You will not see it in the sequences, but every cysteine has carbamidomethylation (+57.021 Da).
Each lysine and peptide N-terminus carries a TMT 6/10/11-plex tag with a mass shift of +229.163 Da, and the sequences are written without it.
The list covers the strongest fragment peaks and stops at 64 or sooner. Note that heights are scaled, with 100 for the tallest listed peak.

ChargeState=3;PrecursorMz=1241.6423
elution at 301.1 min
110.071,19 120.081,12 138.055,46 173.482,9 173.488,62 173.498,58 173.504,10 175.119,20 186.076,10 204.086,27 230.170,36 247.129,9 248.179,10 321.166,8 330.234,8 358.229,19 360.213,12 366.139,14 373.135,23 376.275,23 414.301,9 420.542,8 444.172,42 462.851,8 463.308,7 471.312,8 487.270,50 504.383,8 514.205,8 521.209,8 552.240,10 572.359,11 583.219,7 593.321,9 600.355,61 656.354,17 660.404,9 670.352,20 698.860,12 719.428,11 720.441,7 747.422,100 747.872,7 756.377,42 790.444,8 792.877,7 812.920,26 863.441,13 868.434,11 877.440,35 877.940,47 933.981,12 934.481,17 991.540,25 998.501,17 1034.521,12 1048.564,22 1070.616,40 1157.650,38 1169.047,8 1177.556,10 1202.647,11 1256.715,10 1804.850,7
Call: QELFPFGPGHGDLELEAGDDLVSPALELSTALR
Estimated confidence: firm
Modifications: only the fixed ones | Chemical formula: C164[13C]4H261N40[15N]O54 | Monoisotopic mass: 3721.9042 Da | Explained intensity: 61% | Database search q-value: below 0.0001 | Observed mass: 3721.905 Da
Assigned peaks:
747.422	b4
600.355	b3
487.270	b2
877.940	b14^2 M+1
756.377	b12^2
1070.616	y10
1157.650	y11
230.170	intact tag
877.440	b14^2
812.920	b13^2
991.540	b6
373.135	internal-EAGD
1048.564	b7
175.119	y1
670.352	b10^2
110.071	H immonium
358.229	b1
998.501	b16^2
934.481	b15^2 M+1
933.981	b15^2
120.081	F immonium
698.860	b11^2
868.434	b14-H2O^2
572.359	a3
719.428	a4
1202.647	b9
1256.715	y12
1177.556	b20^2
660.404	y6
1169.047	b20-NH3^2
330.234	a1

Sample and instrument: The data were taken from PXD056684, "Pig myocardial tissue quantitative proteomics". Species sampled: Sus scrofa domesticus. The protease used was trypsin. Spectra from Orbitrap Fusion, fragmentation method HCD.